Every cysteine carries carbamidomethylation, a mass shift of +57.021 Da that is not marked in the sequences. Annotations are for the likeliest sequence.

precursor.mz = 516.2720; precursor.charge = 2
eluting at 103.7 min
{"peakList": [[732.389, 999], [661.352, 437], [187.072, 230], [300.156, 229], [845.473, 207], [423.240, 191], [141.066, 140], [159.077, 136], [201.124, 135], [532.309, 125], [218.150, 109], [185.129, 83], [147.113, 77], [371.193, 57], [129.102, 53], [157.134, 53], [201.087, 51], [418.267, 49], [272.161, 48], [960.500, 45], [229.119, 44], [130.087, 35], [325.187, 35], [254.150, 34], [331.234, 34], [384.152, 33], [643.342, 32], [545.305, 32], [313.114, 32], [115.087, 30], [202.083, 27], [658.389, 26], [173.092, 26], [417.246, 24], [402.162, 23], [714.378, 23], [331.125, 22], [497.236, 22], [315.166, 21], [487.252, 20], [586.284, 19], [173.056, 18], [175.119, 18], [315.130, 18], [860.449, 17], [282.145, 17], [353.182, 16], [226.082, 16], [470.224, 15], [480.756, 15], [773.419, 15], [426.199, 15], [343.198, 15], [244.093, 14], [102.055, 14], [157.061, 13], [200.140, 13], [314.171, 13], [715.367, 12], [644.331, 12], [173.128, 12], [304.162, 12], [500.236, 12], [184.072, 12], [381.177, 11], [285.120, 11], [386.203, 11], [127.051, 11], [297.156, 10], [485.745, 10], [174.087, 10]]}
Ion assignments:
y1 +K	147.113
y2 +A	218.150
y3 +L	331.234
y4 +S	418.267
y5 +N	532.309
y6 +E	661.352
y7 +A	732.389
y8 +I	845.473
y8²⁺	423.240
y9 +D	960.500
y9²⁺	480.756
b2 +AD	187.072
b3 +I	300.156
b4 +A	371.193
b5 +E	500.236
y1-H2O	129.102
y1-NH3	130.087
y2-H2O	200.140
y2-NH3	201.124
y6-H2O	643.342
y6-NH3	644.331
y7-H2O	714.378
y7-NH3	715.367
b3-H2O	282.145
b4-H2O	353.182
a2	159.077
a3	272.161
a4	343.198
IA-CO internal	157.134
AE-CO internal	173.092
NS-CO internal	174.087
NS-H2O internal	184.072
IA internal	185.129
AE internal	201.087
NS internal	202.083
EN-H2O internal	226.082
DI internal	229.119
EN internal	244.093
NSL-H2O internal	297.156
ENS-H2O internal	313.114
IAE internal	314.171
AEN internal	315.130
NSL internal	315.166
ENS internal	331.125
NSLA internal	386.203
AENS internal	402.162
Imm-E	102.055
Possible sequences: {"ADIAENSLAK": "99%"}
Calculated mass: 1030.5295 Da | Precursor error: -0.0 ppm | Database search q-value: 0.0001 | From protein: BMA-MYO-3 (Bma-myo-3, A0A1P6BIP7) | Protein positions: 1924-1933 | Species: Brugia malayi | Stretches of unproven order: none

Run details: The biological source of the sample is Brugia malayi. Sample details: material: whole worms; time: adult male; treatment: PNGase F deglycosylation in 18O water; extract: total tryptic peptides (no enrichment). The proteins had been digested by trypsin. Instrument used: Q Exactive.